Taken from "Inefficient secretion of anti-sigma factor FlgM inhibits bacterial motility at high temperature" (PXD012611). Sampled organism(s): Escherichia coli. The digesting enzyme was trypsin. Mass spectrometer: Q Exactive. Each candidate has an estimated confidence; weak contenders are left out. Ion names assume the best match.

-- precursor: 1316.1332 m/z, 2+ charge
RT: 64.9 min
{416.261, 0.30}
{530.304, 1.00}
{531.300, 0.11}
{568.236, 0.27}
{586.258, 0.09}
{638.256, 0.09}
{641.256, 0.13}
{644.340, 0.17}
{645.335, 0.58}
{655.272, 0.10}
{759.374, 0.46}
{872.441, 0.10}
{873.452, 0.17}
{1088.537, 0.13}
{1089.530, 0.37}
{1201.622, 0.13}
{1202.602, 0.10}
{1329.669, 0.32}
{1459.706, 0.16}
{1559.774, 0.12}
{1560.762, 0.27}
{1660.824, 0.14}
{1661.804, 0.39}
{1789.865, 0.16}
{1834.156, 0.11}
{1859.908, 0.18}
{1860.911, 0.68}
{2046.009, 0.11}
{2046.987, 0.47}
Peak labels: 416.261 -> y3, 530.304 -> y4, 568.236 -> b6-17, 645.335 -> y5, 655.272 -> b7-17, 873.452 -> y7, 1089.530 -> y9, 1202.602 -> y10, 1459.706 -> y13, 1560.762 -> y14, 1661.804 -> y15, 1789.865 -> y16, 1860.911 -> y17, 2046.987 -> y19
Call: NANDGISVAQTTEGALSEIN(deam)N(deam)NLQR (0.45) or NANDGISVAQTTEGALSEIN(deam)NN(deam)LQR (0.40) or another sequence or form (0.15)
Protein: Flagellin (fliC, P04949); Position in protein: 67-91; Taxon: Escherichia coli; Observed mass: 2630.252 Da